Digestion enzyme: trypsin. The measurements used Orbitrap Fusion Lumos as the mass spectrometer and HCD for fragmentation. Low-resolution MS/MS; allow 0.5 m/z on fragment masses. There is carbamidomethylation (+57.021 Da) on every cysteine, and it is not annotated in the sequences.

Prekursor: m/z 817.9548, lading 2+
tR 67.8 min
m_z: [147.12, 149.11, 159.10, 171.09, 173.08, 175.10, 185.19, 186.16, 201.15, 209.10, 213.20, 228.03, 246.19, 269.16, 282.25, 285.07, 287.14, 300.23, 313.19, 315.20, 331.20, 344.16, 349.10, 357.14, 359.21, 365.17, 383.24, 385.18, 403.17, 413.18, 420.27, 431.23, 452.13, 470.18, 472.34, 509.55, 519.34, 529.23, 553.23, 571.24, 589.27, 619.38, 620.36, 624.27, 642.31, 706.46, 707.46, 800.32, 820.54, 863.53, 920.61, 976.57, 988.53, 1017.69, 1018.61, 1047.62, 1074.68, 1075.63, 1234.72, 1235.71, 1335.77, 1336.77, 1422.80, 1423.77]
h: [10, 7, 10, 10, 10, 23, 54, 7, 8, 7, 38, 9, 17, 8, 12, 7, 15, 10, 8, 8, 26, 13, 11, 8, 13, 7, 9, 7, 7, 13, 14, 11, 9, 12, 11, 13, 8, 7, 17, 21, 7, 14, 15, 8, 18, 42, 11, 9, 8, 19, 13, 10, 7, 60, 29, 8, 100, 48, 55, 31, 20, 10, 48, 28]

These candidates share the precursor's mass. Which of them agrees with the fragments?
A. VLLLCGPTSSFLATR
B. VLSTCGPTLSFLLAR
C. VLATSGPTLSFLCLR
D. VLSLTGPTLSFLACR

(B)
Matched b and y ion counts: 3 for A, 15 for B, 7 for C and 8 for D.

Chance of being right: 0.99
Fragment assignments:
y1	175.10
a2	185.19
b2	213.20
y2	246.19
b3-H2O	282.25
b3	300.23
y3	359.21
b4-H2O	383.24
y4	472.34
y9²⁺	509.55
y5	619.38
y6	706.46
y6 iso1	707.46
y8	920.61
a10	988.53
y9	1017.69
y9 iso1	1018.61
y10	1074.68
y10 iso1	1075.63
y11	1234.72
y11 iso1	1235.71
y12	1335.77
y12 iso1	1336.77
y13	1422.80
y13 iso1	1423.77